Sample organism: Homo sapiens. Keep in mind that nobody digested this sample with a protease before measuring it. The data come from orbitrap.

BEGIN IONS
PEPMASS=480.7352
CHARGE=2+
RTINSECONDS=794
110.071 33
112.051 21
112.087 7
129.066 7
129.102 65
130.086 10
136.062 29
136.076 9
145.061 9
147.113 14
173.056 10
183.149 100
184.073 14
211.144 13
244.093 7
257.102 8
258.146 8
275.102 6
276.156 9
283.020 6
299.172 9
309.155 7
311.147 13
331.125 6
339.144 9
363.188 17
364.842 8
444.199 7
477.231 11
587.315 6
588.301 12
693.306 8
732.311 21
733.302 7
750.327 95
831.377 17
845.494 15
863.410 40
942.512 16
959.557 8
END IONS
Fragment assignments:
147.113,y1+
276.156,y2+
363.188,y3+
477.231,y4+
693.306,y6+
750.327,y7+
863.410,y8+
211.144,b2+
129.102,y1-H2O+
130.086,y1-NH3+
258.146,y2-H2O+
732.311,y7-H2O+
733.302,y7-NH3+
183.149,a2+
145.061,internal GS
244.093,internal EN
331.125,internal SEN
Sequence: PIGSENSEK
Reliability: 99%
Other contenders: none
Elemental formula: C39H65N11O17
Matched intensity: 61%
Bond coverage: 7 of 8
Order taken from the database: S4-E5